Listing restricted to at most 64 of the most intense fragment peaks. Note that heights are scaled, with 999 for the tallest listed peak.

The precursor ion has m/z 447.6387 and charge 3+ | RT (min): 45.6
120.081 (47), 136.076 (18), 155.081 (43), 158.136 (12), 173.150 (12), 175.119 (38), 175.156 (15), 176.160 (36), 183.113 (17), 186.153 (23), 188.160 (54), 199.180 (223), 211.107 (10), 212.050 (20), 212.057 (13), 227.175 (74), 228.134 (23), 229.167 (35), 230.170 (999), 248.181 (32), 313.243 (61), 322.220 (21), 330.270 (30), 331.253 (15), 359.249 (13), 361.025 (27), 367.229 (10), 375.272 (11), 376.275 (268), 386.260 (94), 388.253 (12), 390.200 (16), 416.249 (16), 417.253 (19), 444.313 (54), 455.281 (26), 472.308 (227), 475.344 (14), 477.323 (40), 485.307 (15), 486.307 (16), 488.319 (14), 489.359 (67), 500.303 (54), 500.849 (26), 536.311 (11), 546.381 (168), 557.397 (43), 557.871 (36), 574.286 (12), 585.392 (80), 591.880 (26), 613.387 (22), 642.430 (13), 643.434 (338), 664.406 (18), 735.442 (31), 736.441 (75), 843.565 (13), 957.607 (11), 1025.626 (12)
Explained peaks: 199.180 = a2 | 227.175 = b2 | 230.170 = intact tag | 322.220 = y4²⁺ | 359.249 = y1-NH3 | 376.275 = y1 | 489.359 = y2 | 500.849 = y5²⁺ | 546.381 = y3 | 557.871 = y6²⁺ | 585.392 = LNK[TMT6plex] internal | 643.434 = y4
Peptide candidates:
1. ILNK[TMT6plex]PGLK[TMT6plex] - confident, 99%
Modified residues: a TMT 6/10/11-plex tag on K4 and a TMT 6/10/11-plex tag on K8
Error: -1.1 ppm
Cleavages seen: 6 of 7
Neutral mass: 1339.894 Da
Stretches of unproven order: none

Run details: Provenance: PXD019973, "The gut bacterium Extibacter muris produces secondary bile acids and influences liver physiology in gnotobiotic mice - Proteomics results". Sampled organism(s): Mus musculus. The protein sample was treated with trypsin for digestion. Spectrometer: Q Exactive HF.